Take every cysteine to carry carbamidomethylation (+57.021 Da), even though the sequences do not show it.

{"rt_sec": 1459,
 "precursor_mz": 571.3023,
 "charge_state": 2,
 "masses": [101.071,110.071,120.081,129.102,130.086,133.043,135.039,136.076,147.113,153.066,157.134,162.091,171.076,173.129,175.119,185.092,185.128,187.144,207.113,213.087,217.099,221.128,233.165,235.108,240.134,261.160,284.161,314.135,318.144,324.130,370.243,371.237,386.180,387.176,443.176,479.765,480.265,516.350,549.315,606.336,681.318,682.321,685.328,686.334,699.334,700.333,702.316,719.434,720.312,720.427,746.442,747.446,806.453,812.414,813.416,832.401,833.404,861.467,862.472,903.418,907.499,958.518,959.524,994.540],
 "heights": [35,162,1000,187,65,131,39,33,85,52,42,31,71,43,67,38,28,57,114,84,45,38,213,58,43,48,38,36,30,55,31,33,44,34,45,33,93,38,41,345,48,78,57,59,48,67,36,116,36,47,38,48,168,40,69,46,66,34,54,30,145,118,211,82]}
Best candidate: FSTSLGFQVR 99%
Formula: C52H80N14O15 | Calculated mass: 1140.5928 Da | Matched intensity: 39% | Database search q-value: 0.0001 | Neutral mass: 1140.590 Da | Residues the ladder does not order: S4-L5, F7-V9
What each peak is: 120.081 imm. F, 606.336 y5, 806.453 y7, 907.499 y8, 207.113 a2, 994.540 y9, 175.119 y1, 235.108 b2, 217.099 b2-H2O, 549.315 y4, 101.071 imm. Q, 318.144 b3-H2O

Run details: The sample was digested using trypsin. Analysis was carried out on Orbitrap Exploris 480.